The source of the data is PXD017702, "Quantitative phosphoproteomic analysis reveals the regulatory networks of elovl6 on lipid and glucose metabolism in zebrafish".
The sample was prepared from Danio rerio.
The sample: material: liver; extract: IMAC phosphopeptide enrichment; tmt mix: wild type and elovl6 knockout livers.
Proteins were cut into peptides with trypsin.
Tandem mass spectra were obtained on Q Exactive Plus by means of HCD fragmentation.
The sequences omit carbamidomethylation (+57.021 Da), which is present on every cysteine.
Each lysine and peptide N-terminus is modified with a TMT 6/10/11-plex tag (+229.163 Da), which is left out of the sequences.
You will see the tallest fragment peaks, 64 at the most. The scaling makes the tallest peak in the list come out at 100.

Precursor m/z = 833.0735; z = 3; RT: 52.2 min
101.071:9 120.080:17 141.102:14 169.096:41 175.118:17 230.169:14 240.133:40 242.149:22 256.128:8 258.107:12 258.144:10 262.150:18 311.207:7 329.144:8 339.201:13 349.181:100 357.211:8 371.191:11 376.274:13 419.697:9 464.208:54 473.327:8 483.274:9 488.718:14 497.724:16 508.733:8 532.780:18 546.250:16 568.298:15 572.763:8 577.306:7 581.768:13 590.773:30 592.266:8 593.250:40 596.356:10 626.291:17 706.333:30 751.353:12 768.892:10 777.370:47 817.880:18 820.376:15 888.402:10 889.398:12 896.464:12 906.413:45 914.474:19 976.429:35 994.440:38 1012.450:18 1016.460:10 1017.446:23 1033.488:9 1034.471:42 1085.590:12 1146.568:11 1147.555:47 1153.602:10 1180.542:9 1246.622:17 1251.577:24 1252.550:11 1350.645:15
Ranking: {"PS[+79.9663]SLGSSSPAAVLQEALEN[+0.9840]SSR": "90%"}
Chemical formula: C98[13C]4H171N27[15N]O42P; Precursor mass error: +1.6 ppm; Stretches of unproven order: P1-G5, P9-A10
Labelled peaks:
349.181 y3
464.208 y4
777.370 y7
1147.555 y10
906.413 y8
1034.471 y9
169.096 int PA
240.133 int PAA
593.250 y5
994.440 b8-H2O
706.333 y6
1251.577 b11
1017.446 y9-NH3
242.149 int LQ
914.474 b8-H3PO4
262.150 y2
1012.450 b8
175.118 y1
1246.622 y11
1350.645 b12
820.376 b6-H2O
230.169 intact tag
141.102 int PA-CO
339.201 int PAAV
258.107 int QE
751.353 b5
371.191 int LQE
1153.602 b11-H3PO4
596.356 b4-H3PO4
258.144 int SLG
888.402 y8-H2O
1016.460 y9-H2O
101.071 imm Q
1180.542 b10
483.274 b3-H3PO4
508.733 y9-H2O++
256.128 int SPA
329.144 int QEA